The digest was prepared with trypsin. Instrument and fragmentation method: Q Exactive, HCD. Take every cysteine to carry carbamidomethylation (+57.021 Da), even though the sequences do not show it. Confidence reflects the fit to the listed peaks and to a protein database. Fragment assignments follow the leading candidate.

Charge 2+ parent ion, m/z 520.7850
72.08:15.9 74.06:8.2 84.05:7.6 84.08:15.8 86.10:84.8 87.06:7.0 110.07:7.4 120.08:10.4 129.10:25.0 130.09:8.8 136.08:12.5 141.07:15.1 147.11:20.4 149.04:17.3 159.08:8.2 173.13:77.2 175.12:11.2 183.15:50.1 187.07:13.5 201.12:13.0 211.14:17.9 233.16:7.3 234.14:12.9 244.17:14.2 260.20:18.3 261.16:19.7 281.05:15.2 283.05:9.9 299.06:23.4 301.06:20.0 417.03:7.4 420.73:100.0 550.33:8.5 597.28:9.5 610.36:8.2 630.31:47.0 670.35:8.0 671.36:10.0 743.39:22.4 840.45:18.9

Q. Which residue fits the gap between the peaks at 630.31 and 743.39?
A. The gap comes to 113.08. The residue that fits is leucine or isoleucine (L/I), residue mass 113.08.

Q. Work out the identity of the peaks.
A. 84.05 = E-H2O immonium, 84.08 = K-NH3 immonium, 86.10 = L/I immonium, 129.10 = y1-H2O, 130.09 = y1-NH3, 147.11 = y1, 173.13 = a2, 183.15 = int. LP-CO, 201.12 = b2, 211.14 = int. LP, 244.17 = y2, 420.73 = y7^2, 630.31 = y5, 743.39 = y6, 840.45 = y7

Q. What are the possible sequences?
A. SLPIEEQPK, probability 99%

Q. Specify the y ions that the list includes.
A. y1, y2, y5, y6 and y7.

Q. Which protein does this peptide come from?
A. Pre-mRNA-processing-splicing factor 8 (TRIADDRAFT_59099, B3S4I7, Trichoplax adhaerens), residues 1820 to 1828.